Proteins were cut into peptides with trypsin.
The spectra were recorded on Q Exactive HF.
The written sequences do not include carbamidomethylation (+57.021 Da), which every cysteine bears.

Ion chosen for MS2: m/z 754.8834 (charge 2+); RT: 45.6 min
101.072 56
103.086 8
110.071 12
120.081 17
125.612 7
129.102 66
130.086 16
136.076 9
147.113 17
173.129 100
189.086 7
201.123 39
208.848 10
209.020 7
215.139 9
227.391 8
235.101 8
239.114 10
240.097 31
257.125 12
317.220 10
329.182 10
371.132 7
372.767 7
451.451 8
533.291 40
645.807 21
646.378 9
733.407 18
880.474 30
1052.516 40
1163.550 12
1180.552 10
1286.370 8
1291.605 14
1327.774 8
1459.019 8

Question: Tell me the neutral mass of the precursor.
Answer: The expression (m/z − 1.00728) × 2 evaluates to 1507.752 Da.

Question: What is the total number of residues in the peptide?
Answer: It contains 14 residues.

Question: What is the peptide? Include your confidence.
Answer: TVQQGDFSLSEAVK
Certainty: confident, 99%

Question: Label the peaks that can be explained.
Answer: 101.072 -> imm. Q, 120.081 -> imm. F, 129.102 -> y1-H2O, 130.086 -> y1-NH3, 147.113 -> y1, 173.129 -> a2, 201.123 -> b2, 257.125 -> int. QQ, 317.220 -> y3, 329.182 -> b3, 533.291 -> y5, 646.378 -> y6, 733.407 -> y7, 880.474 -> y8, 1052.516 -> y10, 1163.550 -> y11-NH3, 1291.605 -> y12-NH3

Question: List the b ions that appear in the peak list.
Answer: b2 and b3.

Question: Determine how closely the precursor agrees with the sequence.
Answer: +0.3 ppm, based on a calculated m/z of 754.8832.